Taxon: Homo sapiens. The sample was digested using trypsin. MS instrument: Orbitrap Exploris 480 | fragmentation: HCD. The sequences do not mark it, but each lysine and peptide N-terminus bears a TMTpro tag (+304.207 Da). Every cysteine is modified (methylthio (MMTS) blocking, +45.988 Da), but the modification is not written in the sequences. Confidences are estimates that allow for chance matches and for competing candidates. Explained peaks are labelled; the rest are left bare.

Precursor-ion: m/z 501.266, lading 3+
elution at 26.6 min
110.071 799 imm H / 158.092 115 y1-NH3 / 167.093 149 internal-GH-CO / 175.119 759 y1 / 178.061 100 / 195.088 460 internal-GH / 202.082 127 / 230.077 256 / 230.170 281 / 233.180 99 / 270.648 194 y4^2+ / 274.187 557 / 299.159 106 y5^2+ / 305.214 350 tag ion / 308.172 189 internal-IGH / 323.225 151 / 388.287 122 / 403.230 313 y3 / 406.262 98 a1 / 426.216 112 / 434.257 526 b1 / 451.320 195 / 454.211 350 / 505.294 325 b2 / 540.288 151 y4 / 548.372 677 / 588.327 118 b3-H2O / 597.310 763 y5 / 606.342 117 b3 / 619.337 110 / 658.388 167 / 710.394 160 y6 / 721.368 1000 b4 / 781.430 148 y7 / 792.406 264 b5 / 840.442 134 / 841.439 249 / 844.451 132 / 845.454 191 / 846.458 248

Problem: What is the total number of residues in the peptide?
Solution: Peptide length = 11 residues.

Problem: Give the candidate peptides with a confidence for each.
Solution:
#1 EATDAIGHLDR (99%)